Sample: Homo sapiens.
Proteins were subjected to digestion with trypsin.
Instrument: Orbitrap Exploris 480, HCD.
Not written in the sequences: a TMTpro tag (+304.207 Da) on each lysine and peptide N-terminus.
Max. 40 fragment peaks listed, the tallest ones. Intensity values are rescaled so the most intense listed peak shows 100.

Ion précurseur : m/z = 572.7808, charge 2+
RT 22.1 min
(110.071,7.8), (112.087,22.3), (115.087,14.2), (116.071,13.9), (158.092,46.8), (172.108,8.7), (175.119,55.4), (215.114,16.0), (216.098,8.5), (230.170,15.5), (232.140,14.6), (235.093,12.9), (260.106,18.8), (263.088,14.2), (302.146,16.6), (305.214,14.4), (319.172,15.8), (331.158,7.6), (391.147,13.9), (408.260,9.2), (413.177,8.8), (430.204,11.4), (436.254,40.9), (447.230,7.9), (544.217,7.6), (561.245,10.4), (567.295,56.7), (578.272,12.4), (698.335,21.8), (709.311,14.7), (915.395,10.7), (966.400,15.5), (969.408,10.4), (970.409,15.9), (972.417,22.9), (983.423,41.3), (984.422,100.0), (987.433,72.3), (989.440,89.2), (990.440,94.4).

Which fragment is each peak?
y1 = 175.119 | y2 = 232.140 | y3 = 319.172 | y4 = 447.230 | y5 = 578.272 | y6 = 709.311 | b1 = 436.254 | b2 = 567.295 | b3 = 698.335 | y1-NH3 = 158.092 | y2-NH3 = 215.114 | y3-NH3 = 302.146 | y4-NH3 = 430.204 | y5-NH3 = 561.245 | a1 = 408.260 | internal MMQ = 391.147 | imm. R-NH3 = 112.087 | cleaved tag = 305.214

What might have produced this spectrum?
MMMQSGR
Assignment confidence: 0.99

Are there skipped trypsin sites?
None present.

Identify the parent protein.
ADP/ATP translocase 1 (SLC25A4, P12235), residues 238 to 244 (shared; other genes: 2).